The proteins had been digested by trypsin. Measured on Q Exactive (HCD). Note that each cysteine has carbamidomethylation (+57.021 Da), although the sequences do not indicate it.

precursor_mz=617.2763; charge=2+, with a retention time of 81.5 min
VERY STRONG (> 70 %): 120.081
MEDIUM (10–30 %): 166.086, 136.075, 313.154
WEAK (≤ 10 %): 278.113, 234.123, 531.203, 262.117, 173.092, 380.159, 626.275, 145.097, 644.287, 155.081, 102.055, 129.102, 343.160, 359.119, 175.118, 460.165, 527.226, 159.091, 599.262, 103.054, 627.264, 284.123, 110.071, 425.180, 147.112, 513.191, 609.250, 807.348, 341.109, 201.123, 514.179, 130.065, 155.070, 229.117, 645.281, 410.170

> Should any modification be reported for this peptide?
Nope.

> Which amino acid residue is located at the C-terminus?
It is phenylalanine (F).

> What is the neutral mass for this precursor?
From (m/z − 1.00728) × 2 we get 1232.538 Da.

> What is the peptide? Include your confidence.
ATENDIYNFF
Probability: 99%
Alternatives: none

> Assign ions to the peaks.
102.055	immonium E
120.081	immonium F
136.075	immonium Y
145.097	a2+
155.081	b2-H2O+
166.086	y1+
173.092	b2+
201.123	int DI-CO
229.117	int DI
234.123	int NF-CO
262.117	int NF
278.113	int YN
284.123	b3-H2O+
313.154	y2+
341.109	int END-H2O
343.160	int NDI
359.119	int END
410.170	y3-NH3+
425.180	int YNF
460.165	int TEND
513.191	b5-H2O+
514.179	b5-NH3+
531.203	b5+
626.275	b6-H2O+
627.264	b6-NH3+
644.287	b6+
807.348	b7+

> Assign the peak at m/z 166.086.
What appears at m/z 166.086 is y1+, namely the last residue (F), charge 1+.

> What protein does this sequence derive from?
Heterogeneous nuclear ribonucleoprotein H (HNRNPH1, P31943), residues 300 to 309 (not unique: other genes encoding it, 2).

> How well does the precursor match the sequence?
A theoretical m/z of 617.2748 puts the error at +2.5 ppm.

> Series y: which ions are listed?
y1 and y2.